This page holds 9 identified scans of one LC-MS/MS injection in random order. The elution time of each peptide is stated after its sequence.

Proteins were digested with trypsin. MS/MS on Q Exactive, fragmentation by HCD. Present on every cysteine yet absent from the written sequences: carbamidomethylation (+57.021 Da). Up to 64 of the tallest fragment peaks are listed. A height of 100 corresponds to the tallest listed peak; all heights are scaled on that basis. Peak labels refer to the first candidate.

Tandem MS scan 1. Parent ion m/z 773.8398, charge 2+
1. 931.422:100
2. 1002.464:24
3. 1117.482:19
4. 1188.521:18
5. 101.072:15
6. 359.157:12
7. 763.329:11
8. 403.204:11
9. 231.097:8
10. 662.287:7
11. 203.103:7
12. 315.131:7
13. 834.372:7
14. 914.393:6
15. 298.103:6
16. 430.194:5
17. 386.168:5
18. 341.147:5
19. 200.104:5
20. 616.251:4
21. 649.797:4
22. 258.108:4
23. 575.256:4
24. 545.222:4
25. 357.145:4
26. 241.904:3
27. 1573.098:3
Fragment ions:
y3 +NNR 403.204
y5 +GD 575.256
y6 +S 662.287
y7 +T 763.329
y8 +A 834.372
y9 +P 931.422
y10 +A 1002.464
y11 +D 1117.482
y12 +A 1188.521
b2 +TE 231.097
b3 +Q 359.157
b4 +A 430.194
b5 +D 545.222
b6 +A 616.251
y9-NH3 914.393
y13-H2O++ 649.797
b3-H2O 341.147
a2 203.103
internal QA 200.104
internal EQ 258.108
internal QAD 315.131
internal QADA 386.168
imm. Q 101.072
Top hit: TEQADAPATSGDNNR
Assignment confidence: 99%
Also possible: n/a
Elution time: 25.3 minutes

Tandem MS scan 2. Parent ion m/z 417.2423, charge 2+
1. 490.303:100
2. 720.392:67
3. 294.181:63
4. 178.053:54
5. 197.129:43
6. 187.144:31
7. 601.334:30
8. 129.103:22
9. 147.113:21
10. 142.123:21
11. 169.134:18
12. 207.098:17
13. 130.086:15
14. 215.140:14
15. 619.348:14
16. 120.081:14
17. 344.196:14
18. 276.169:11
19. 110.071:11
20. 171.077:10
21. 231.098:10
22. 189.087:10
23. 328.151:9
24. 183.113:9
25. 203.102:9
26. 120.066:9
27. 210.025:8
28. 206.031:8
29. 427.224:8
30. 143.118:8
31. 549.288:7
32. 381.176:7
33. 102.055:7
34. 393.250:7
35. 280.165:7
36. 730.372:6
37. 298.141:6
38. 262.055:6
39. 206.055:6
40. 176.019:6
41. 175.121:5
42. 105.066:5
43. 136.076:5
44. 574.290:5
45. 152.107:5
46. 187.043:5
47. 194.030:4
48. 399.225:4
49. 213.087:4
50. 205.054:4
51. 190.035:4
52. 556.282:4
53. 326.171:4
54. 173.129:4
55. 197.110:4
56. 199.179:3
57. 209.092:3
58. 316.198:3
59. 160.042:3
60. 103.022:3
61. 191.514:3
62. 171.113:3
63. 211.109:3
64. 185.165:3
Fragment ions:
y1 +K 147.113
y2 +F 294.181
y3 +V 393.250
y4 +P 490.303
y5 +E 619.348
y6 +T 720.392
b2 +IT 215.140
y1-H2O 129.103
y1-NH3 130.086
y2-H2O 276.169
y5-H2O 601.334
b2-H2O 197.129
b3-H2O 326.171
a2 187.144
internal TE-CO 203.102
internal TE-H2O 213.087
internal TE 231.098
internal TEP 328.151
internal PVF 344.196
imm. E 102.055
imm. F 120.081
Top hit: ITEPVFK
Assignment confidence: 99%
Also possible: n/a
Elution time: 37.8 minutes

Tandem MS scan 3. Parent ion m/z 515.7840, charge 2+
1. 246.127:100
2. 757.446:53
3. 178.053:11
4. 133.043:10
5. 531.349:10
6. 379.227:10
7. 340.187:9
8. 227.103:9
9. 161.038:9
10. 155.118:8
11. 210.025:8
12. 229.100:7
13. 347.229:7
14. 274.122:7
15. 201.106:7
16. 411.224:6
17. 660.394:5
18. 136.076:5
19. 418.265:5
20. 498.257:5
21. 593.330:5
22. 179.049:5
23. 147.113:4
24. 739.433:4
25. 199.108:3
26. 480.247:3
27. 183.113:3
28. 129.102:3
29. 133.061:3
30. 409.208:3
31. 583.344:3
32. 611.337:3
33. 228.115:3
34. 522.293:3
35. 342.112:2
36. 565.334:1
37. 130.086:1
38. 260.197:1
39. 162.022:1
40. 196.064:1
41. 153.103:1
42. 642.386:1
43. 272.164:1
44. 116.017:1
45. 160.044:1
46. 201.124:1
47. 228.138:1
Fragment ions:
y1 +K 147.113
y2 +L 260.197
y3 +S 347.229
y4 +A 418.265
y5 +L 531.349
y6 +E 660.394
y7 +P 757.446
y7++ 379.227
b2 +CI 274.122
y1-H2O 129.102
y1-NH3 130.086
y4-NH3++ 201.124
y6-H2O 642.386
y7-H2O 739.433
a1 133.043
a2 246.127
internal PE-CO 199.108
internal PE 227.103
internal IPE 340.187
internal PELA 411.224
internal PELAS 498.257
internal PELASL 611.337
Top hit: CIPELASLK
Assignment confidence: 99%
Also possible: n/a
Elution time: 45.4 minutes

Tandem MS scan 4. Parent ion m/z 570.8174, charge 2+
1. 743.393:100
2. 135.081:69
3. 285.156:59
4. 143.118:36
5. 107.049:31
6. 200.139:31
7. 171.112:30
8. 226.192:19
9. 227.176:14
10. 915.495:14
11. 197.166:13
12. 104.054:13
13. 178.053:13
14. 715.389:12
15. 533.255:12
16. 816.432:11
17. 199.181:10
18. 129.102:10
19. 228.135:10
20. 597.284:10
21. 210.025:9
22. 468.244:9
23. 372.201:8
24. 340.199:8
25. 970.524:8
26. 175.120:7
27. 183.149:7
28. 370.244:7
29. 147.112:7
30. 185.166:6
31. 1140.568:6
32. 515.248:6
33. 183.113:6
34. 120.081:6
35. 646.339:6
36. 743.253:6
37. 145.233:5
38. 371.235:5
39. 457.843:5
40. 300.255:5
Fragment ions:
y1 +K 147.112
y4 +EQE 533.255
y5 +I 646.339
y6 +P 743.393
y6++ 372.201
y8 +NI 970.524
b2 +AV 171.112
b3 +N 285.156
y1-H2O 129.102
y4-H2O 515.248
a2 143.118
internal NI-CO 200.139
internal NI 228.135
internal PIEQ 468.244
internal PIEQE 597.284
Top hit: AVNIPIEQEK
Assignment confidence: 99%
Also possible: n/a
Elution time: 38.8 minutes

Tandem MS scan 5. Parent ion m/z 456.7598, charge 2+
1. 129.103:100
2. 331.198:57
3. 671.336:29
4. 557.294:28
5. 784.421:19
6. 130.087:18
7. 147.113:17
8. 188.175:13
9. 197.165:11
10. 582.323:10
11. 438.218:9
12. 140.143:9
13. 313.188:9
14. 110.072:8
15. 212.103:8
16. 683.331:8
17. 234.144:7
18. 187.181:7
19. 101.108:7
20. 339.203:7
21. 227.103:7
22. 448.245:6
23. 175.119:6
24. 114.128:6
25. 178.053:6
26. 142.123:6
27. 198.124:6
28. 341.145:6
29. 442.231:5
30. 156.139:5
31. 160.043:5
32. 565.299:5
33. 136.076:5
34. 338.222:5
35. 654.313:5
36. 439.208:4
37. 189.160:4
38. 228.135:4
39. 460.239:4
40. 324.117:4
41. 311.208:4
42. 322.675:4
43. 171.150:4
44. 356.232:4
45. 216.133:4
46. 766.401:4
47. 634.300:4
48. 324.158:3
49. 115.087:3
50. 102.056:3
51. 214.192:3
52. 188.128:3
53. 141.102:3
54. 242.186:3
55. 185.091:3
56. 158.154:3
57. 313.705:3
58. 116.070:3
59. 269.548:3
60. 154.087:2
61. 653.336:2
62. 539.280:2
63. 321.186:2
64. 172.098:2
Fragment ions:
y1 +K 147.113
y2 +S 234.144
y3 +P 331.198
y4 +E 460.239
y5 +P 557.294
y6 +N 671.336
y7 +I 784.421
b2 +KI 242.186
b3 +N 356.232
b5 +PE 582.323
b7 +PS 766.401
y1-H2O 129.103
y1-NH3 130.087
y2-H2O 216.133
y3-H2O 313.188
y4-H2O 442.231
y5-H2O 539.280
y6-NH3 654.313
b3-H2O 338.222
b3-NH3 339.203
b5-NH3 565.299
a1 101.108
a2 214.192
prec-NH3++ 448.245
internal PS 185.091
internal NP 212.103
internal PE 227.103
internal IN 228.135
internal PEP 324.158
internal NPE 341.145
imm. E 102.056
Top hit: KINPEPSK
Assignment confidence: 99%
Also possible: n/a
Elution time: 24.4 minutes

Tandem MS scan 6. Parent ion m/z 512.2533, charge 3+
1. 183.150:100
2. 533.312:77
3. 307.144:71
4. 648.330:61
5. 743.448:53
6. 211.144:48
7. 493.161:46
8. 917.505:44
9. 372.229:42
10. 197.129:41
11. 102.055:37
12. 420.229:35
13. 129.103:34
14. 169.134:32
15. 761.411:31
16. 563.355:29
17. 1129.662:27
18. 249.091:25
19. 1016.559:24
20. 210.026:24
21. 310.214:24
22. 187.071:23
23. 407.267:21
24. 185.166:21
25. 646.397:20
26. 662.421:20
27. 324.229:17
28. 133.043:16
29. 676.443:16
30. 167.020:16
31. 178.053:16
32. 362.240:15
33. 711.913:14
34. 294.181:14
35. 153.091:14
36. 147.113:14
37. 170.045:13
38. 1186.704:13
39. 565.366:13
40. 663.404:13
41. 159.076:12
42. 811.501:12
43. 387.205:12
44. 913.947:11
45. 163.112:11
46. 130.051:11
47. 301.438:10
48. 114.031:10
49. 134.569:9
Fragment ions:
y1 +K 147.113
y2 +C 307.144
y3 +L 420.229
y4 +L 533.312
y5 +I 646.397
y6 +P 743.448
y6++ 372.229
b2 +M[+15.9949]T 249.091
b4 +DE 493.161
y1-H2O 129.103
internal PIL 324.229
internal LLC 387.205
imm. E 102.055
imm. C(cam) 133.043
Top hit: M[+15.9949]TDEIGEPILLCK
Assignment confidence: 99%
Also possible: n/a
Probably co-isolated: LPPVLVGVLGNDSKK (3+, m/z 512.64): b2 211.144, y3 362.240, b4 407.267, y6 648.330, b7 676.443, y9 917.505, y11 1129.662
Elution time: 48.8 minutes

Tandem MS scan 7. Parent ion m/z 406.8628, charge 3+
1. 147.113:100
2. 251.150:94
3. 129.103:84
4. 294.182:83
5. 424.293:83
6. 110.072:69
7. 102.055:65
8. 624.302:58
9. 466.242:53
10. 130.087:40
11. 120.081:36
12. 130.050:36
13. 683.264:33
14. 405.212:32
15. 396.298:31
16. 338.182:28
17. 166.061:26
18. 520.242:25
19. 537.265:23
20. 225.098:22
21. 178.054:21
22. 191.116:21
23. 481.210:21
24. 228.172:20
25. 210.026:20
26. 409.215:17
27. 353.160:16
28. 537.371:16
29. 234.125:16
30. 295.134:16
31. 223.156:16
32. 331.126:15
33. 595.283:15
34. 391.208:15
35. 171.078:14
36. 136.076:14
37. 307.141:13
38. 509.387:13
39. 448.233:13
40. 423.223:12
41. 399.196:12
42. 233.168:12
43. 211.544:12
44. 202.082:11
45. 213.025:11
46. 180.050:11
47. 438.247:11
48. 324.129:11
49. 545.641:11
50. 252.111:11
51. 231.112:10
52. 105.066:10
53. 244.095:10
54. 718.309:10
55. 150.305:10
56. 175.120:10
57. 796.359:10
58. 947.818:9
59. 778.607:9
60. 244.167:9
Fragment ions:
y1 +K 147.113
y2 +F 294.182
y3 +E 423.223
y4 +N 537.265
y5 +S 624.302
b2 +LH 251.150
b3 +S 338.182
b4 +A 409.215
b5 +G 466.242
b6 +E 595.283
b8 +SN 796.359
y1-H2O 129.103
y1-NH3 130.087
y3-H2O 405.212
y4-NH3 520.242
b4-H2O 391.208
b5-H2O 448.233
a2 223.156
a5 438.247
internal SN 202.082
internal HS 225.098
internal NE 244.095
internal ESN 331.126
internal HSAG 353.160
imm. E 102.055
imm. H 110.072
imm. F 120.081
Top hit: LHSAGESNEFK
Assignment confidence: 99%
Also possible: n/a
Elution time: 26.9 minutes

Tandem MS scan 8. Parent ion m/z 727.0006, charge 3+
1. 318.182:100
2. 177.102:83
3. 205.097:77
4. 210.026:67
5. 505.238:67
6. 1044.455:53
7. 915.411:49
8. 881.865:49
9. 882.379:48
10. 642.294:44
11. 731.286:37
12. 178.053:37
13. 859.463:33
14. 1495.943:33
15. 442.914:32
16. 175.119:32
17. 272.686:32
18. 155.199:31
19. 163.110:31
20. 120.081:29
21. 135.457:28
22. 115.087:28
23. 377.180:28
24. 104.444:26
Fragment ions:
y1 +R 175.119
y3 +SD 377.180
y4 +Q 505.238
y5 +H 642.294
y7 +CL 915.411
y8 +E 1044.455
b2 +GF 205.097
b3 +L 318.182
a2 177.102
imm. F 120.081
Top hit: GFLVSTLECQECLHQSDR
Assignment confidence: 99%
Also possible: n/a
Elution time: 45.8 minutes

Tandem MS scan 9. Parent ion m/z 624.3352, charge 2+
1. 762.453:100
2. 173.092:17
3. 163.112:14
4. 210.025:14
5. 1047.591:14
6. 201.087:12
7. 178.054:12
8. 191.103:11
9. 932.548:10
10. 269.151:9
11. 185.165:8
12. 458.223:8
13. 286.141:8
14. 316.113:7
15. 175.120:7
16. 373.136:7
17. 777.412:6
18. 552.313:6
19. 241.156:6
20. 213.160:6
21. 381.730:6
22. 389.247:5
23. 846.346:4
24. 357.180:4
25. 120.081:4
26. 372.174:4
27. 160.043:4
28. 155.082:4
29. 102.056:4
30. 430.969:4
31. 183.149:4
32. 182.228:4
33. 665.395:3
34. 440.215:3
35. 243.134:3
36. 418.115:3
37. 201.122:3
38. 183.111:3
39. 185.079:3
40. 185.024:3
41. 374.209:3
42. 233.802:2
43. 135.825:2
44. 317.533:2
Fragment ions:
y1 +R 175.120
y3 +TI 389.247
y4 +Y 552.313
y5 +L 665.395
y6 +P 762.453
y6++ 381.730
y8 +GL 932.548
y9 +D 1047.591
b2 +AE 201.087
b3 +D 316.113
b4 +G 373.136
a2 173.092
internal DGL 286.141
internal PLY 374.209
imm. E 102.056
Top hit: AEDGLPLYTIR
Assignment confidence: 99%
Also possible: n/a
Elution time: 49.5 minutes